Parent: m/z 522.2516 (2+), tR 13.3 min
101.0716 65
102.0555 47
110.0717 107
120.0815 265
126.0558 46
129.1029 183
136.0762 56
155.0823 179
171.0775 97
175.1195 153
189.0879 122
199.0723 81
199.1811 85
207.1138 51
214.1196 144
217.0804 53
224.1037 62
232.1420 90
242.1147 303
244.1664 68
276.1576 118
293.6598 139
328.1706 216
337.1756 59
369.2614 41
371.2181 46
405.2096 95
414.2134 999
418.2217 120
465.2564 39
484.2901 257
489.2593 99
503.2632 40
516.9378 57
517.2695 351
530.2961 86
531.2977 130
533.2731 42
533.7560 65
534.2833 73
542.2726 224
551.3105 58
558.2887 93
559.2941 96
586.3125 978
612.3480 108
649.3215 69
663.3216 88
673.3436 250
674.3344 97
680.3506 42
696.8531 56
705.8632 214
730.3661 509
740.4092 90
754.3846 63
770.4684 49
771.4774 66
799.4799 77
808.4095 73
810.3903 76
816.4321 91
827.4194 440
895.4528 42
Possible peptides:
- ESPGSPAWGR: 99%
Chemical formula: C45H66N14O15
Calculated monoisotopic mass: 1042.4832 Da
Precursor error: +5.2 ppm
Intensity explained: 55%
Bonds covered: 8 of 9
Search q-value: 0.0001
Protein match: Glycoside hydrolase superfamily (DEACI_1039, A0A8S0XAT9)
Protein positions: 219-228
Protein's organism: Acididesulfobacillus acetoxydans
Measured neutral mass: 1042.489 Da
Residues whose order the peaks leave open: E1-S2
Peak labels:
ion	m/z
a1	102.06
internal-PG	155.08
y1	175.12
a2	189.09
b2-H2O	199.07
b2	217.08
internal-SPG-H2O	224.10
y2	232.14
internal-SPG	242.11
y5^2	293.66
y6-H2O^2	328.17
y6^2	337.18
y8-H2O^2	405.21
y8^2	414.21
y3	418.22
y4	489.26
y5	586.31
y6	673.34
y7	730.37
y8-NH3	810.39
y8	827.42
Probable second peptide in the scan: RIVDQQFEYGRR [z=3] - b3 369.26, b4 484.29, y4 551.31, b5 612.35, y5 680.35, b6 740.41

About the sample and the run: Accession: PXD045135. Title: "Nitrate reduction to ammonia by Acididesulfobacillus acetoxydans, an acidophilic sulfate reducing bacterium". The sample material stems from Acididesulfobacillus acetoxydans. Sample details: strain: DSM 29876; material: cells; medium: anoxic basal medium with glycerol and yeast extract; time: mid-exponential phase; treatment: sulfate as electron acceptor (20 mM sulfate). enzyme=trypsin. The measurements used Orbitrap Exploris 480 as the mass spectrometer and HCD for fragmentation.